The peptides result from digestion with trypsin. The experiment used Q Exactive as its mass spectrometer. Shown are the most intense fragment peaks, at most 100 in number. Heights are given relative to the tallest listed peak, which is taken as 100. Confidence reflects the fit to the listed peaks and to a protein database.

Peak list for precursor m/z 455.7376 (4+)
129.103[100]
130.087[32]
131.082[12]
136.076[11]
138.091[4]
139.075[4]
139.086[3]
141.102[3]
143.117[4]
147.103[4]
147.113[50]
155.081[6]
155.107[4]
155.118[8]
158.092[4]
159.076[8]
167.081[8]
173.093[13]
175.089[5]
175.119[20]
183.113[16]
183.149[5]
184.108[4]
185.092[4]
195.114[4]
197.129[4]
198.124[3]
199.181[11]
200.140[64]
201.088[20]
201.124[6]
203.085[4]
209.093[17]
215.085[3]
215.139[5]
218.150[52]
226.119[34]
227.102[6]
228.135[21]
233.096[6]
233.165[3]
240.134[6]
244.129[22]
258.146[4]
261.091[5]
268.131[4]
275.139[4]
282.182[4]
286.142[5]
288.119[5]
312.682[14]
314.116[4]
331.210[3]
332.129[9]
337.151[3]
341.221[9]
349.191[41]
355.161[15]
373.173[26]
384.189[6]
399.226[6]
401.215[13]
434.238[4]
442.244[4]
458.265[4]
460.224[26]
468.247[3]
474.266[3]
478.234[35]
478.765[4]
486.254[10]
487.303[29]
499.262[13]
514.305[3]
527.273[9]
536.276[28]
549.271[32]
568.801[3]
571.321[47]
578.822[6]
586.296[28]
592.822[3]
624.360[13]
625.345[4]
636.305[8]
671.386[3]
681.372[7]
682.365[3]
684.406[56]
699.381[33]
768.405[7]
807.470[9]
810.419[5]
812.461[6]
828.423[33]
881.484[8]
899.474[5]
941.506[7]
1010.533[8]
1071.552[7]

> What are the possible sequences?
DKELSGLRGDLSAEMAK
Estimated confidence: 99%

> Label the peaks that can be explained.
147.113: y1; 218.150: y2; 349.191: y3; 478.234: y4; 549.271: y5; 275.139: y5^2; 636.305: y6; 244.129: b2; 373.173: b3; 486.254: b4; 478.765: b9^2; 1071.552: b10; 536.276: b10^2; 592.822: b11^2; 129.103: y1-18; 130.087: y1-17; 200.140: y2-18; 201.124: y2-17; 460.224: y4-18; 226.119: b2-18; 227.102: b2-17; 355.161: b3-18; 468.247: b4-18; 881.484: b8-18; 527.273: b10-18^2; 458.265: a4; 240.134: int LSG-18; 258.146: int LSG; 286.142: int GDL; 288.119: int SAE; 314.116: int AEM-18; 332.129: int AEM; 442.244: int LRGD

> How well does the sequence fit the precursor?
Since the calculated m/z is 455.7359, the error works out to +3.7 ppm.